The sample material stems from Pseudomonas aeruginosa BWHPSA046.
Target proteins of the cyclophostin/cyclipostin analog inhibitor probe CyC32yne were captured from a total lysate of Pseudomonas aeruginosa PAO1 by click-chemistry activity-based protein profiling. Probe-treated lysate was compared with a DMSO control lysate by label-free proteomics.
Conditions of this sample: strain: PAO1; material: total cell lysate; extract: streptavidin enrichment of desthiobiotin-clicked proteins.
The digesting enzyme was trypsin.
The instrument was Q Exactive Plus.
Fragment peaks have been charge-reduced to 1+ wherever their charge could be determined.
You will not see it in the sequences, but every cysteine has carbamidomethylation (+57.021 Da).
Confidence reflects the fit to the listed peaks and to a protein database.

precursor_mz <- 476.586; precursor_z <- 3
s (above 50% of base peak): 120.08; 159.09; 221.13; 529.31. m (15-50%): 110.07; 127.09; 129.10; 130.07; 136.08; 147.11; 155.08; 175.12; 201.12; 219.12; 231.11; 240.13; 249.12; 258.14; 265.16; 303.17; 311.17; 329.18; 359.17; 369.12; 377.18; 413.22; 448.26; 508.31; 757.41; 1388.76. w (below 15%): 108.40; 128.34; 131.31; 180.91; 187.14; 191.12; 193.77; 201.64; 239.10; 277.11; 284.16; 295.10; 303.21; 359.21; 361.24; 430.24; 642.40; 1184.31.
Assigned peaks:
529.31 y4
159.09 immonium W
757.41 y6
129.10 y1-H2O
147.11 y1
265.16 y4(2+)
642.40 y5
303.21 y2
Best candidate: QAVWWDLPERK, 99%
Elemental formula: C67H98N18O17
Intensity explained: 25%
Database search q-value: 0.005
Species: Pseudomonas aeruginosa
Order not shown by the fragments: Q1-W5, P8-E9